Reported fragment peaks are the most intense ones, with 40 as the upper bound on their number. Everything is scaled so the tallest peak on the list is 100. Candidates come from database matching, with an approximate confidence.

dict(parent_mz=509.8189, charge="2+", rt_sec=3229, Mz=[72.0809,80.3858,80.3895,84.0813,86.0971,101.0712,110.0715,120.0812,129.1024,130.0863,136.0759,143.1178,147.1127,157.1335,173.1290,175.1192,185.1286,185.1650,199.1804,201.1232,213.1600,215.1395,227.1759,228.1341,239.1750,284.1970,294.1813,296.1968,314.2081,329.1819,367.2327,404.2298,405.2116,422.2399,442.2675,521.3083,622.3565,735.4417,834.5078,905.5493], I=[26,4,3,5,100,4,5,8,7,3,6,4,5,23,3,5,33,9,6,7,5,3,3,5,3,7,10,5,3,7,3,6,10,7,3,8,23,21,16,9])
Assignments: imm. V 72.0809 | imm. K-NH3 84.0813 | imm. L/I 86.0971 | imm. Q 101.0712 | imm. F 120.0812 | y1-H2O 129.1024 | y1-NH3 130.0863 | y1 147.1127 | a2 157.1335 | int. TV-CO 173.1290 | b2 185.1286 | int. VL-CO 185.1650 | int. TV 201.1232 | int. VL 213.1600 | int. LT 215.1395 | int. VQ 228.1341 | b3 284.1970 | y2 294.1813 | int. VLT-H2O 296.1968 | int. VLT 314.2081 | int. TVQ 329.1819 | y3-H2O 404.2298 | y3-NH3 405.2116 | y3 422.2399 | int. LTVQ 442.2675 | y4 521.3083 | y5 622.3565 | y6 735.4417 | y7 834.5078 | y8 905.5493
What it could be: {"IAVLTVQFK": "firm"}
PTMs: none | Molecular formula: C49H83N11O12 | Precursor error: +1.0 ppm | Explained intensity: 90% | Backbone bonds with an ion: 8 of 8 | Measured neutral mass: 1017.623 Da | Stretches of unproven order: none

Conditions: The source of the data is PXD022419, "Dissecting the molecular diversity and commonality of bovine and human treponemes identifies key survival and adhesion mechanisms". Experimental condition: organism: Treponema phagedenis; material: cell pellet. Proteins were subjected to digestion with trypsin. Spectrometer: Q Exactive.